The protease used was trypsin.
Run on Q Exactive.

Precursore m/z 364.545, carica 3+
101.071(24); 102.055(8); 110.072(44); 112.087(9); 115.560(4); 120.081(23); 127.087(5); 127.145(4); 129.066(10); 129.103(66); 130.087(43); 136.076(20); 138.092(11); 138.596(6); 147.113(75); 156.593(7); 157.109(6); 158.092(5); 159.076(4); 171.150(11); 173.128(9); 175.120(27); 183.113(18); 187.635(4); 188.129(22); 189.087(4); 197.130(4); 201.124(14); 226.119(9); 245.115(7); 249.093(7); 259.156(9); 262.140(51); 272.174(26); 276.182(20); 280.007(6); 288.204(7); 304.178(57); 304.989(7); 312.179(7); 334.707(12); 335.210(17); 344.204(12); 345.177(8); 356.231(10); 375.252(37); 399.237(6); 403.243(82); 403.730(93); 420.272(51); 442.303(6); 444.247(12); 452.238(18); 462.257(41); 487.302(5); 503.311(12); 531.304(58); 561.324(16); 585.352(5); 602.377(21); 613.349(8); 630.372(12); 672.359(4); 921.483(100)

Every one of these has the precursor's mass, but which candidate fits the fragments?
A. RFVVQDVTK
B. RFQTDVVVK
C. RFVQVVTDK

Answer: C, RFVQVVTDK.

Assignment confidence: 99%
Labelled peaks:
mz,ion
101.071,immonium Q
112.087,immonium R-NH3
120.081,immonium F
129.103,y1-H2O
130.087,y1-NH3
147.113,y1
173.128,internal VT-CO
183.113,internal VT-H2O
201.124,internal VT
245.115,y2-NH3
262.140,y2
276.182,a2
304.178,b2
345.177,y3-H2O
375.252,a3
403.243,b3
444.247,y4-H2O
462.257,y4
503.311,a4
531.304,b4
561.324,y5
602.377,a5
613.349,b5-NH3
630.372,b5
672.359,y6-NH3